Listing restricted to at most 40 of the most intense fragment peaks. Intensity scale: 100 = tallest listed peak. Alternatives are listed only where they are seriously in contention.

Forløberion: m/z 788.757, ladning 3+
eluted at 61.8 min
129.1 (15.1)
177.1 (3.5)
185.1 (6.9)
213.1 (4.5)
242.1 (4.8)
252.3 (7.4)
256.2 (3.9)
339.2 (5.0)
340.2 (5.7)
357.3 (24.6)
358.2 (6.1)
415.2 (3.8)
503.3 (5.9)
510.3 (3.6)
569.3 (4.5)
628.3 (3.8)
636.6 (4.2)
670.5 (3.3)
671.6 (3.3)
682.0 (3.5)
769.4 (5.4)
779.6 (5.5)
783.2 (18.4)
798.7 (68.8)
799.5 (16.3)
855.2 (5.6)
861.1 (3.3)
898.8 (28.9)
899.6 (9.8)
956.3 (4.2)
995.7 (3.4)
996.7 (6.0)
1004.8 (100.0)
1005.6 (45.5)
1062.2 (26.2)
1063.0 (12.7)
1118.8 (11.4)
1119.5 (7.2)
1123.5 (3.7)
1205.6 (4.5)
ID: KLDPDSIPSPIQVIENDRATR
Estimated confidence: fairly confident
Close rivals: nothing close
Modifications: none | Molecular formula: C101H170N30O35 | Backbone bonds with an ion: 7 of 20 | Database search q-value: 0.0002 | Residues whose order the peaks leave open: P4-D5, P8-D17, R18-R21
What each peak is:
129.1 (15.1) (none)
177.1 (3.5) (none)
185.1 (6.9) (none)
213.1 (4.5) (none)
242.1 (4.8) (b2)
252.3 (7.4) (y4++)
256.2 (3.9) (none)
339.2 (5.0) (b3-H2O)
340.2 (5.7) (b3-NH3)
357.3 (24.6) (b3)
358.2 (6.1) (b3 isotope)
415.2 (3.8) (none)
503.3 (5.9) (y4)
510.3 (3.6) (none)
569.3 (4.5) (b5)
628.3 (3.8) (none)
636.6 (4.2) (none)
670.5 (3.3) (none)
671.6 (3.3) (none)
682.0 (3.5) (none)
769.4 (5.4) (b7)
779.6 (5.5) (none)
783.2 (18.4) (none)
798.7 (68.8) (y14++)
799.5 (16.3) (none)
855.2 (5.6) (y15++)
861.1 (3.3) (none)
898.8 (28.9) (y16++)
899.6 (9.8) (none)
956.3 (4.2) (none)
995.7 (3.4) (y18-H2O++)
996.7 (6.0) (none)
1004.8 (100.0) (y18++)
1005.6 (45.5) (none)
1062.2 (26.2) (y19++)
1063.0 (12.7) (none)
1118.8 (11.4) (y20++)
1119.5 (7.2) (none)
1123.5 (3.7) (none)
1205.6 (4.5) (none)

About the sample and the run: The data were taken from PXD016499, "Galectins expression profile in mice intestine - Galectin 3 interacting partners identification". The origin of the sample is Mus musculus. Sample conditions: strain: C57BL/6; material: jejunum enterocytes. The digest was prepared with trypsin. Acquired with HCD fragmentation. Fragment masses are of low resolution, good to about 0.5 m/z.